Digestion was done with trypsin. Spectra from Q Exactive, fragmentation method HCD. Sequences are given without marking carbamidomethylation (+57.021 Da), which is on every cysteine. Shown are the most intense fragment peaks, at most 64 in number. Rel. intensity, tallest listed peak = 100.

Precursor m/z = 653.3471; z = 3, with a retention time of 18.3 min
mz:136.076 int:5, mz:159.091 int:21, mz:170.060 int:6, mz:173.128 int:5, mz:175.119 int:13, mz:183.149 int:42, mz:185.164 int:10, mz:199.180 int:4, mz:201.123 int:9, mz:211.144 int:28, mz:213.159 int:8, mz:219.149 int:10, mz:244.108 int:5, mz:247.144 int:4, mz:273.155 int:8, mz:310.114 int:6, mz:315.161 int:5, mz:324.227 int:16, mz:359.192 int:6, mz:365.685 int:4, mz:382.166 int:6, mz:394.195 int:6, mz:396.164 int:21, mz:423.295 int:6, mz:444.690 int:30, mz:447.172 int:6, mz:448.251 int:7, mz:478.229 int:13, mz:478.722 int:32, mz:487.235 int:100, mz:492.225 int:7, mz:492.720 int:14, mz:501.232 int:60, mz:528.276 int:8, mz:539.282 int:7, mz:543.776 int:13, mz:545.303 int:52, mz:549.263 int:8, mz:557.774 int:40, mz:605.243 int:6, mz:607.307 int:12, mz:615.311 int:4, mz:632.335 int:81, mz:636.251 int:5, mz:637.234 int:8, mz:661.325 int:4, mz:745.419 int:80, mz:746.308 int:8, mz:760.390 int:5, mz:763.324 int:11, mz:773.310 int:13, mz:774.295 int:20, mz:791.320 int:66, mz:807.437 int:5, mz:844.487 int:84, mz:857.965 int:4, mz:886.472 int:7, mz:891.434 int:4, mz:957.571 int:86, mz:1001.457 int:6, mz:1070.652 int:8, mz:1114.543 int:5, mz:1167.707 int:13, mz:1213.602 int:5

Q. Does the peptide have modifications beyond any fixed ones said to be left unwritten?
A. None to report.

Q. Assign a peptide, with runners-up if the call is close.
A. WGTHGDHPIIVISPSSVR, probability 99%

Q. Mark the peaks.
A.
  957.57 y9
  844.49 y8
  632.34 y6
  745.42 y7
  791.32 b7
  501.23 b9^2
  545.30 y5
  183.15 int. PI-CO
  557.77 b10^2
  444.69 b8^2
  211.14 int. PI
  159.09 W immonium
  396.16 b7^2
  324.23 int. PII
  175.12 y1
  1167.71 y11
  773.31 b7-H2O
  607.31 b11^2
  763.32 a7
  185.16 int. IV-CO
  201.12 int. IS
  273.16 y5^2
  213.16 int. IV
  1070.65 y10
  528.28 y5-NH3
  886.47 y17^2
  492.23 b9-H2O^2
  448.25 y4
  310.11 int. HGD
  447.17 int. HGDH
  423.30 int. PIIV
  1001.46 b9
  244.11 b2
  807.44 y15^2
  636.25 b6-H2O
  1114.54 b10
  173.13 int. IS-CO
  1213.60 b11
  615.31 y6-NH3
  857.97 y16^2